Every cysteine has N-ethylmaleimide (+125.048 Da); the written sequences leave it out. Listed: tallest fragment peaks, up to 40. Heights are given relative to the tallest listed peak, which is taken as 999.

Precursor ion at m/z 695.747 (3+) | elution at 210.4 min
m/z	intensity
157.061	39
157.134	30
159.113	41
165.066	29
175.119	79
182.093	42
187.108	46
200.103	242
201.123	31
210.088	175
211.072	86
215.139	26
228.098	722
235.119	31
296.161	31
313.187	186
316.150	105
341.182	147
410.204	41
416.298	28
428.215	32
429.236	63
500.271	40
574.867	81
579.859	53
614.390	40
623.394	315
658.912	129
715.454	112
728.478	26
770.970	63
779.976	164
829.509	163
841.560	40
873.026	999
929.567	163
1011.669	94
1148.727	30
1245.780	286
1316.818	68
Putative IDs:
  [Acetyl]-NAISVEIAPHGLLQAILKR: highly likely, 85%
Mods: acetylation on the N-terminus; Chemical formula: C94H161N27O26; Monoisotopic mass: 2084.2106 Da; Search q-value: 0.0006; Observed mass: 2084.219 Da
Assignments: y1 at 175.119; y3 at 416.298; y6 at 728.478; y7 at 841.560; y9 at 1011.669; y10 at 1148.727; y10++ at 574.867; y11 at 1245.780; y11++ at 623.394; y12 at 1316.818; y12++ at 658.912; y13++ at 715.454; y14++ at 779.976; y15++ at 829.509; y16++ at 873.026; y17++ at 929.567; b1 at 157.061; b2 at 228.098; b3 at 341.182; b4 at 428.215; y14-H2O++ at 770.970; b2-H2O at 210.088; b2-NH3 at 211.072; b4-H2O at 410.204; a2 at 200.103; a3 at 313.187; int(SV-CO) at 159.113; int(SV) at 187.108; int(IS) at 201.123; int(PH) at 235.119; int(SVE) at 316.150; int(ISVE) at 429.236

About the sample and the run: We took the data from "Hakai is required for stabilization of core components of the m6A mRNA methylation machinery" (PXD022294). The analysed material came from Drosophila melanogaster. Experimental condition: strain: S2R+; material: cells; genotype: control knockdown (lacZ dsRNA). The protease used was trypsin. Spectra were recorded on Q Exactive Plus using HCD fragmentation.